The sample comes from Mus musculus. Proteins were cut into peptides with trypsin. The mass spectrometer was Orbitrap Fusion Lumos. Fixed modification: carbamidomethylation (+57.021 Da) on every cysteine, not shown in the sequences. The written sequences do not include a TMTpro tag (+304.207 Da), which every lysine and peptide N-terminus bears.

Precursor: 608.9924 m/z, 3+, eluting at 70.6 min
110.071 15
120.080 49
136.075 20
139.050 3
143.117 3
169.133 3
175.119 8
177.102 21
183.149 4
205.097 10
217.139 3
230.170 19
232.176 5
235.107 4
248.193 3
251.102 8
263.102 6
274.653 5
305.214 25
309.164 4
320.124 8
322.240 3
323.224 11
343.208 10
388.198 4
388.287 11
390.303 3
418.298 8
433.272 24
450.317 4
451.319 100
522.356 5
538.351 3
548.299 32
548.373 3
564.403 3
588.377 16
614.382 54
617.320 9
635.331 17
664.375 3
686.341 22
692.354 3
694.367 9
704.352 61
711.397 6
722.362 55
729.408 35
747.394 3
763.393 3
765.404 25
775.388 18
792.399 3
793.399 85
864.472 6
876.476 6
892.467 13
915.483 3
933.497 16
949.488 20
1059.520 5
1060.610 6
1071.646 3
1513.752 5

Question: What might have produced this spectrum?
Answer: QDSSAVGFDYK - 99%

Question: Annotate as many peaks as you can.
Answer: {"120.080": "imm F", "136.075": "imm Y", "177.102": "int. GF-CO", "205.097": "int. GF", "235.107": "int. FD-CO", "263.102": "int. FD", "305.214": "cleaved tag", "320.124": "int. GFD", "433.272": "b(1)", "451.319": "y(1)", "548.299": "b(2)", "614.382": "y(2)", "617.320": "b(3)-H2O", "635.331": "b(3)", "694.367": "a(4)", "704.352": "b(4)-H2O", "711.397": "y(3)-H2O", "722.362": "b(4)", "729.408": "y(3)", "765.404": "a(5)", "775.388": "b(5)-H2O", "793.399": "b(5)", "864.472": "a(6)", "876.476": "y(4)", "892.467": "b(6)", "915.483": "y(5)-H2O", "933.497": "y(5)", "949.488": "b(7)"}

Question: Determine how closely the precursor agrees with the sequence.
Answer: m/z (calc) = 608.9923; error = +0.2 ppm.

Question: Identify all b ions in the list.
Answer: b1, b2, b3, b4, b5, b6 and b7.

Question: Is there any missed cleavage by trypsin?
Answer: It has none.